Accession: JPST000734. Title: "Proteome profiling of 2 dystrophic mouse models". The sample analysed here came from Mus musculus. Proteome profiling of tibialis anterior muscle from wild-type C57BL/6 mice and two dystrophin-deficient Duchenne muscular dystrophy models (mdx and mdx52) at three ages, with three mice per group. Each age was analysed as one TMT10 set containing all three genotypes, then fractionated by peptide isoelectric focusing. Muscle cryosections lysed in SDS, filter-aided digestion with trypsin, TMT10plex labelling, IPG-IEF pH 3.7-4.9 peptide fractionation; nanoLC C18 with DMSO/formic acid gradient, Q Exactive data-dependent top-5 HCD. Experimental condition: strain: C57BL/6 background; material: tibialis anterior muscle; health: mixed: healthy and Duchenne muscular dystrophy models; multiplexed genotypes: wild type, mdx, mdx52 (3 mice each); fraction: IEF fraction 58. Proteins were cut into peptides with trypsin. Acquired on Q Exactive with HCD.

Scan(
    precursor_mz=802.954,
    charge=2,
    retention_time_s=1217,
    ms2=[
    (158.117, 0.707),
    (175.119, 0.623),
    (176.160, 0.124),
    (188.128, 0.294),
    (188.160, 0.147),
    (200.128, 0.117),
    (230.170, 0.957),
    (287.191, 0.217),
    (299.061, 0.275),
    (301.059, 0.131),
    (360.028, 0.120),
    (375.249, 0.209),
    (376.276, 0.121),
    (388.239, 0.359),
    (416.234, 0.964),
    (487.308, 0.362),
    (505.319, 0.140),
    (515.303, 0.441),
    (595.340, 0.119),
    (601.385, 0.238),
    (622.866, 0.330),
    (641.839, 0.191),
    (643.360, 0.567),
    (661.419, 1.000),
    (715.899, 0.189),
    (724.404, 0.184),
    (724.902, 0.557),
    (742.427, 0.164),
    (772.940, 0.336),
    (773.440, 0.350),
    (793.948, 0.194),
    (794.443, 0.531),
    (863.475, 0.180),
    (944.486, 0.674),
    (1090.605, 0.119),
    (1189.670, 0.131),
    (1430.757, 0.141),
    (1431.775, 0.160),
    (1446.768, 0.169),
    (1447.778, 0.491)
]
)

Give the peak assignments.
- 175.119: y1+
- 661.419: y3+
- 863.475: y5+
- 1090.605: y7+
- 1189.670: y8+
- 595.340: y8++
- 287.191: b1+
- 416.234: b2+
- 515.303: b3+
- 643.360: b4+
- 742.427: b5+
- 944.486: b7+
- 715.899: b9++
- 388.239: a2+
- 487.308: a3+
- 793.948: precursor-H2O++
- 794.443: precursor-NH3++
- 230.170: intact tag

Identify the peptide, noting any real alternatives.
1. (tmt)-GEVQVSDK(tmt)ER (prob. 99%)

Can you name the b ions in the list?
b1, b2, b3, b4, b5, b7 and b9.

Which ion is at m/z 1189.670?
The signal at m/z 1189.670 corresponds to y8+, namely the last 8 residues (VQVSDKER), charge 1+.

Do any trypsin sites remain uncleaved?
Number missed: 1, directly after K8.